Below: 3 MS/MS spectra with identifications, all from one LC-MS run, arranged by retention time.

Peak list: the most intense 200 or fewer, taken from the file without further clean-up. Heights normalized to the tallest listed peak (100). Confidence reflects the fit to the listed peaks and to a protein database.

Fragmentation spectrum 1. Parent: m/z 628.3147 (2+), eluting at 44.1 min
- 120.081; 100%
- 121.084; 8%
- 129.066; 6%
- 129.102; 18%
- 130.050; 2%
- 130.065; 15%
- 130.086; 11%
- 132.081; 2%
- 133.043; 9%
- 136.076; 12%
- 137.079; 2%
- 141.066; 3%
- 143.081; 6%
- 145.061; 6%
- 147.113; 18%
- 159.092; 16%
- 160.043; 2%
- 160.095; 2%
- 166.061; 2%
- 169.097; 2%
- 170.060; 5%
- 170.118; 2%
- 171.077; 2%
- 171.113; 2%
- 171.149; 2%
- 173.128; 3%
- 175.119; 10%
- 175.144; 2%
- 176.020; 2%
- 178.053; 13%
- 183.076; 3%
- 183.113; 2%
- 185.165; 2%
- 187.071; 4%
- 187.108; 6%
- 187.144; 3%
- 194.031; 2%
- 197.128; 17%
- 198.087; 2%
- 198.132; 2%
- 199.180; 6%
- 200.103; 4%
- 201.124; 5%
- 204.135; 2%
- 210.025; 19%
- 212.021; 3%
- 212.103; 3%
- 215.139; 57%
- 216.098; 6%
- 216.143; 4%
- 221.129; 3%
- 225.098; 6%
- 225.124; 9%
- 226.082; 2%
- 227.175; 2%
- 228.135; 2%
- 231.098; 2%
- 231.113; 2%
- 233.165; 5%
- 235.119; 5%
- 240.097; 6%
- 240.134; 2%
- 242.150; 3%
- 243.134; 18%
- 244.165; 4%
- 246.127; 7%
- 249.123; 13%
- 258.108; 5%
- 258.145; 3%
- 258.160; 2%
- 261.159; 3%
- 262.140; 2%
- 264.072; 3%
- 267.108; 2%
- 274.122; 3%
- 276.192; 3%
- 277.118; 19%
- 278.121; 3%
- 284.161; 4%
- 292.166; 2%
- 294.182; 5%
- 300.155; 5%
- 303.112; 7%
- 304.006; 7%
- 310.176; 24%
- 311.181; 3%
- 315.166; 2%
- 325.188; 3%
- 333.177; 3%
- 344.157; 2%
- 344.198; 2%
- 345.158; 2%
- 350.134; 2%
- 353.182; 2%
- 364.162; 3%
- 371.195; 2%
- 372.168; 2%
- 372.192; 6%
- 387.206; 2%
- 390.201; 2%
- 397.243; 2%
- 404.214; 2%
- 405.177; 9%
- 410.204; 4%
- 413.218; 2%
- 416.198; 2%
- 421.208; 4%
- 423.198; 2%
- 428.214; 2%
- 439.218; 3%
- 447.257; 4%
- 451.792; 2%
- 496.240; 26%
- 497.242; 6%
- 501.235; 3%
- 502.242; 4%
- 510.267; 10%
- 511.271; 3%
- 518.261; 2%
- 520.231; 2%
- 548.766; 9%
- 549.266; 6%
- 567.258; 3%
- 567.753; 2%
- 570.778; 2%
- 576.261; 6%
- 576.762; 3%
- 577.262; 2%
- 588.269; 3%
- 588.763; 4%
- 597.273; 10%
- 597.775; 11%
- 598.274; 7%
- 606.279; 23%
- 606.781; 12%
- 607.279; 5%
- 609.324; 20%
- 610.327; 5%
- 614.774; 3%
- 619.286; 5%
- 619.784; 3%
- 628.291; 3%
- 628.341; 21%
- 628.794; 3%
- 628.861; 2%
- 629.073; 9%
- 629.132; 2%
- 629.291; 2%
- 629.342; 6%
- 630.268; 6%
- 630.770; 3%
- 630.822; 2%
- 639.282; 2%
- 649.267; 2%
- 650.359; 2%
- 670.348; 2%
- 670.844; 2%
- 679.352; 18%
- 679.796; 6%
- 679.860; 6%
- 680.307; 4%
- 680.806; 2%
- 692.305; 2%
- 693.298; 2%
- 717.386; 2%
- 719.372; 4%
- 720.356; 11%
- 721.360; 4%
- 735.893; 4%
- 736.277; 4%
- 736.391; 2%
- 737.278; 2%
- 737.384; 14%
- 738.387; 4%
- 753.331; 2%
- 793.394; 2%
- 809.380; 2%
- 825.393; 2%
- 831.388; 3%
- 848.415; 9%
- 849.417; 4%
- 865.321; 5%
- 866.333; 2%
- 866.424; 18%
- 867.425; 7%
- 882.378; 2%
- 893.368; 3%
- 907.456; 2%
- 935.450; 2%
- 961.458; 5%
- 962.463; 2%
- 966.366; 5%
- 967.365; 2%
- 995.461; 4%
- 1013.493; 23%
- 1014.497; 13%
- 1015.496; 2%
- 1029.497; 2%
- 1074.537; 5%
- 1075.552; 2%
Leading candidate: ELFEQLGEYK (prob. 0.99)
Peak assignments: [(147.113, "y1"), (310.176, "y2"), (439.218, "y3"), (496.240, "y4"), (609.324, "y5"), (737.384, "y6"), (866.424, "y7"), (1013.493, "y8"), (243.134, "b2"), (390.201, "b3"), (129.102, "y1-H2O"), (130.086, "y1-NH3"), (292.166, "y2-H2O"), (421.208, "y3-H2O"), (719.372, "y6-H2O"), (720.356, "y6-NH3"), (848.415, "y7-H2O"), (225.124, "b2-H2O"), (372.192, "b3-H2O"), (501.235, "b4-H2O"), (215.139, "a2"), (171.113, "int LG"), (187.071, "int GE"), (233.165, "int LF-CO"), (240.097, "int EQ-H2O"), (242.150, "int QL"), (249.123, "int FE-CO"), (258.108, "int EQ"), (261.159, "int LF"), (277.118, "int FE"), (300.155, "int LGE"), (350.134, "int GEY"), (353.182, "int EQL-H2O"), (371.195, "int EQL"), (405.177, "int FEQ"), (428.214, "int EQLG"), (518.261, "int LFEQ"), (120.081, "imm(F)"), (136.076, "imm(Y)"), (121.084, "imm(F) M+1"), (137.079, "imm(Y) M+1"), (216.143, "a2 M+1"), (278.121, "int FE M+1"), (311.181, "y2 M+1"), (497.242, "y4 M+1"), (610.327, "y5 M+1"), (721.360, "y6-NH3 M+1"), (738.387, "y6 M+1"), (849.417, "y7-H2O M+1"), (867.425, "y7 M+1"), (1014.497, "y8 M+1"), (1015.496, "y8 M+2")]

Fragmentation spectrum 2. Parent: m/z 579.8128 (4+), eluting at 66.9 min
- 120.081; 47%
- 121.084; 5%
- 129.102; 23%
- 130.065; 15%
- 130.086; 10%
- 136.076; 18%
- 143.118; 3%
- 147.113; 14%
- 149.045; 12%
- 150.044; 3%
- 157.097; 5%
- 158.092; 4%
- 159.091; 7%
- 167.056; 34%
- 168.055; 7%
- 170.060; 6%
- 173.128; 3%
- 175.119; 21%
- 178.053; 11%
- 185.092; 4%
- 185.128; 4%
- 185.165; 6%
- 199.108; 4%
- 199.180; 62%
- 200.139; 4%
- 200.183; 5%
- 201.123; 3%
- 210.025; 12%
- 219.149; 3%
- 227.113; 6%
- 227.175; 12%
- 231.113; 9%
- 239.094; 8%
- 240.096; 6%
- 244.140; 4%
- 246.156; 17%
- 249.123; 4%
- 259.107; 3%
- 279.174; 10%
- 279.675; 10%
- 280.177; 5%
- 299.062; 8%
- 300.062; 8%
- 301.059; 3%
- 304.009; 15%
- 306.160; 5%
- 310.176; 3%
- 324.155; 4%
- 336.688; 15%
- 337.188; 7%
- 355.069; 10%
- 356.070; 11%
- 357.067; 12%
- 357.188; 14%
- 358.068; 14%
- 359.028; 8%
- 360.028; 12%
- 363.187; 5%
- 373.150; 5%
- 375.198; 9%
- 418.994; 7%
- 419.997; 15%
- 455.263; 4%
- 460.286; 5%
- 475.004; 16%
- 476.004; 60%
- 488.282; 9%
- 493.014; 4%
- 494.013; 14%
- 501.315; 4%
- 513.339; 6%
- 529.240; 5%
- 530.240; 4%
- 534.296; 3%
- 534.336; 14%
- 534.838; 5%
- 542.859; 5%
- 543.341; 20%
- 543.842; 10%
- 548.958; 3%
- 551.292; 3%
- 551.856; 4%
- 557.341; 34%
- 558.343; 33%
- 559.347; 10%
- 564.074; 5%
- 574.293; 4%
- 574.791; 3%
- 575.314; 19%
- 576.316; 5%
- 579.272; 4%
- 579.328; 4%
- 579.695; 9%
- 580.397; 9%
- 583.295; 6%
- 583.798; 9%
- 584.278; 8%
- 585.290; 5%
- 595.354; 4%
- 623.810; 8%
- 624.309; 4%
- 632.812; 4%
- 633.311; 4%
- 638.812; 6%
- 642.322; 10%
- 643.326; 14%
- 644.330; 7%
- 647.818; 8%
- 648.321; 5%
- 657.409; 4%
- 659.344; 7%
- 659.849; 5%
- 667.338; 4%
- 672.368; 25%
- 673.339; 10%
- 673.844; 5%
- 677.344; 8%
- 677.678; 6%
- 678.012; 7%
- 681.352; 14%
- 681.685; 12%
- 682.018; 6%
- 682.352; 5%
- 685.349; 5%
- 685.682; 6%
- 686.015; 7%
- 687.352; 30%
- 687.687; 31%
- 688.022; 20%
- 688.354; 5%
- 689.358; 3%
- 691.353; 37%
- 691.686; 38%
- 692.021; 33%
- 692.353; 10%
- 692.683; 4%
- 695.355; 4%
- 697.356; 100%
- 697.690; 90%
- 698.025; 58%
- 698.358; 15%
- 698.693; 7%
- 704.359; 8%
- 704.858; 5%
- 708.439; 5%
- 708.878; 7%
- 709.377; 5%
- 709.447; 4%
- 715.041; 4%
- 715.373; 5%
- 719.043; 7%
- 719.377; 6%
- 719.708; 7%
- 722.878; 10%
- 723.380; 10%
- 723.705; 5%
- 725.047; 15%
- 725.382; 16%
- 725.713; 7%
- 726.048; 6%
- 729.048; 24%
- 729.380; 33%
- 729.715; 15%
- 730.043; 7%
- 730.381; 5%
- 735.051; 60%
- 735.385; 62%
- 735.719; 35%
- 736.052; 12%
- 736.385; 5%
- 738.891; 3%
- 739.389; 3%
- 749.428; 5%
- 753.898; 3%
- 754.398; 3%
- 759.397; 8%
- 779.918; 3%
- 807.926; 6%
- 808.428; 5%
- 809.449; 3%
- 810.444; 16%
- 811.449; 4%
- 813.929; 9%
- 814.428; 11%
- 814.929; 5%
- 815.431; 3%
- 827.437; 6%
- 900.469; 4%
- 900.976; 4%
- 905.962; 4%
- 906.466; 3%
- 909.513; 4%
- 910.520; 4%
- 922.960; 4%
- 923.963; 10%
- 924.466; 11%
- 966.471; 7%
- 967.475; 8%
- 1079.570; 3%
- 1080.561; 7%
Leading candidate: LLSRPQDVLEGVVLSPSLEAR plus a calcium ion in place of two protons (+37.947 Da), site not determined (prob. 0.90)
Peak assignments: [(175.119, "y1"), (246.156, "y2"), (375.198, "y3"), (488.282, "y4"), (575.314, "y5"), (672.368, "y6"), (336.688, "y6(2+)"), (759.397, "y7"), (647.818, "y12(2+)"), (704.359, "y13(2+)"), (753.898, "y14(2+)"), (923.963, "y17(2+)"), (697.356, "y19(3+)"), (735.051, "y20(3+)"), (227.175, "b2"), (810.444, "b7"), (909.513, "b8"), (455.263, "b8(2+)"), (623.810, "b11(2+)"), (673.339, "b12(2+)"), (722.878, "b13(2+)"), (158.092, "y1-NH3"), (357.188, "y3-H2O"), (638.812, "y12-H2O(2+)"), (695.355, "y13-H2O(2+)"), (813.929, "b15-H2O(2+)"), (814.428, "b15-NH3(2+)"), (199.180, "a2"), (200.183, "a2 M+1"), (337.188, "y6(2+) M+1"), (576.316, "y5 M+1"), (624.309, "b11(2+) M+1"), (648.321, "y12(2+) M+1"), (673.844, "b12(2+) M+1"), (697.690, "y19(3+) M+1"), (698.025, "y19(3+) M+2"), (698.358, "y19(3+) M+3"), (704.858, "y13(2+) M+1"), (723.380, "b13(2+) M+1"), (735.385, "y20(3+) M+1"), (735.719, "y20(3+) M+2"), (736.052, "y20(3+) M+3"), (754.398, "y14(2+) M+1"), (811.449, "b7 M+1"), (814.929, "b15-NH3(2+) M+1"), (815.431, "b15-NH3(2+) M+2"), (910.520, "b8 M+1"), (924.466, "y17(2+) M+1")]

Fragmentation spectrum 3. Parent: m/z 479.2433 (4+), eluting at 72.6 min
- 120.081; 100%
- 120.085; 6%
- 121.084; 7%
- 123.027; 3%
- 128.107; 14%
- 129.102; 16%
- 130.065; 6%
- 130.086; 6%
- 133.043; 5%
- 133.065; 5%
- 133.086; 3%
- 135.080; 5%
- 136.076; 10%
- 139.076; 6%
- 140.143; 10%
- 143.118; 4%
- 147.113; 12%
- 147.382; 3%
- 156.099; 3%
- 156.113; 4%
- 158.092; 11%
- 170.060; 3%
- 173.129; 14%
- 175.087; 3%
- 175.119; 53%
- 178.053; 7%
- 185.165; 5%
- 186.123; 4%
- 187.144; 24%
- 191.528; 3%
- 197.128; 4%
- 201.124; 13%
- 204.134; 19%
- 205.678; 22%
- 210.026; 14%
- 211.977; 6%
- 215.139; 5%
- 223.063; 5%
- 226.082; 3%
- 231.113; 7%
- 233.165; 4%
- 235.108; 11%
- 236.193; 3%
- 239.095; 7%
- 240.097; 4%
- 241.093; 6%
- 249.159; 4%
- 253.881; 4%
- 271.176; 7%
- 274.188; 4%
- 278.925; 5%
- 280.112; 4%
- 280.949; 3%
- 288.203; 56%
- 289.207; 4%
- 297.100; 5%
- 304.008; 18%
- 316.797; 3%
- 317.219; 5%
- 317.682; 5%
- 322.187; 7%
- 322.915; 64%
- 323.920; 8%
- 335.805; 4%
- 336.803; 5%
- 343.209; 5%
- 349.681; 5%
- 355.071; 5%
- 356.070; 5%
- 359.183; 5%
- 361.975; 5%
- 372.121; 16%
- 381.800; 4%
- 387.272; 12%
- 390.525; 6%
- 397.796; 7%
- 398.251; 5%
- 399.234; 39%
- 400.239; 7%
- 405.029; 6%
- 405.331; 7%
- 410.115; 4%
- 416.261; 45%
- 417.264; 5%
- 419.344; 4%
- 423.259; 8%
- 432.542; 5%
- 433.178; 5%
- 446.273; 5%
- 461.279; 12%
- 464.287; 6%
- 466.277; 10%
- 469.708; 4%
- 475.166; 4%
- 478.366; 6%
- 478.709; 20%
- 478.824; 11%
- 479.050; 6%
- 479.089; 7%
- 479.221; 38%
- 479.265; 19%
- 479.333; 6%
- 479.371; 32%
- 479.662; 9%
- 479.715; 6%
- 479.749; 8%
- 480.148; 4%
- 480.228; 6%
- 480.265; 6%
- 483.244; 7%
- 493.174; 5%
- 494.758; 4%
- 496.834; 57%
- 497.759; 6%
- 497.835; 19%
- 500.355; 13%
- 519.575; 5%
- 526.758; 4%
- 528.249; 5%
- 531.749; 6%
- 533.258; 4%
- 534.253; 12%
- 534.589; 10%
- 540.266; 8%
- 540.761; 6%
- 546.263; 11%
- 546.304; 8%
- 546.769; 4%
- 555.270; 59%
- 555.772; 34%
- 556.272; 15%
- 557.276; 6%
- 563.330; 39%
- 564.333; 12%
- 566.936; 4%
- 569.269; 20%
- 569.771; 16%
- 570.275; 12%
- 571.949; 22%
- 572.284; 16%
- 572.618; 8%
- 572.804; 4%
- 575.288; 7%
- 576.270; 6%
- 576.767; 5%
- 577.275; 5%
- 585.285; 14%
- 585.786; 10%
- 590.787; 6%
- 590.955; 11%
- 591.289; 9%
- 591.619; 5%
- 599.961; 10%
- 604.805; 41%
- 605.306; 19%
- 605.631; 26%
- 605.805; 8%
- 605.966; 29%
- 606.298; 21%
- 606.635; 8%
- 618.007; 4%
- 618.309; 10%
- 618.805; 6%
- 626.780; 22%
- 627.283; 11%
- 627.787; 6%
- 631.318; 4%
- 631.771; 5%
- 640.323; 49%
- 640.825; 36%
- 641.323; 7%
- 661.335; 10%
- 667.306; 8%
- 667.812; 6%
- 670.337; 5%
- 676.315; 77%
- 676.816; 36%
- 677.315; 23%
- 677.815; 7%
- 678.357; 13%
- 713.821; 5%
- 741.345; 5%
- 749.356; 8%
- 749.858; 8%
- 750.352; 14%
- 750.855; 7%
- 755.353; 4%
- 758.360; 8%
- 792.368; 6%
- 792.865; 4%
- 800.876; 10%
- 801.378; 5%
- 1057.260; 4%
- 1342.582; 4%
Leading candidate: VTLTC[Carbamidomethyl]VAPLSGVDFQLR + a calcium ion in place of two protons (+37.947 Da) (site open) (prob. 0.90)
Peak assignments: [(175.119, "y1"), (288.203, "y2"), (416.261, "y3"), (563.330, "y4"), (585.285, "y10(2+)"), (670.337, "y12(2+)"), (750.352, "y13(2+)"), (800.876, "y14(2+)"), (201.124, "b2"), (575.288, "b5"), (158.092, "y1-NH3"), (271.176, "y2-NH3"), (398.251, "y3-H2O"), (399.234, "y3-NH3"), (546.304, "y4-NH3"), (528.249, "y9-NH3(2+)"), (661.335, "y12-H2O(2+)"), (741.345, "y13-H2O(2+)"), (792.368, "y14-NH3(2+)"), (173.129, "a2"), (120.081, "imm(F)"), (133.043, "imm(C(cam))"), (121.084, "imm(F) M+1"), (289.207, "y2 M+1"), (400.239, "y3-NH3 M+1"), (417.264, "y3 M+1"), (564.333, "y4 M+1"), (585.786, "y10(2+) M+1"), (750.855, "y13(2+) M+1"), (792.865, "y14-NH3(2+) M+1"), (801.378, "y14(2+) M+1")]

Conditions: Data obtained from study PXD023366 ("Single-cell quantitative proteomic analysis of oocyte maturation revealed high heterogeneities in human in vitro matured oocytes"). Sample source (organism): Homo sapiens. Conditions of this sample: material: oocyte (single cell); time: metaphase II; treatment: in vivo maturation. The peptides result from digestion with trypsin. Fragmentation was carried out by HCD, with Q Exactive HF as the instrument.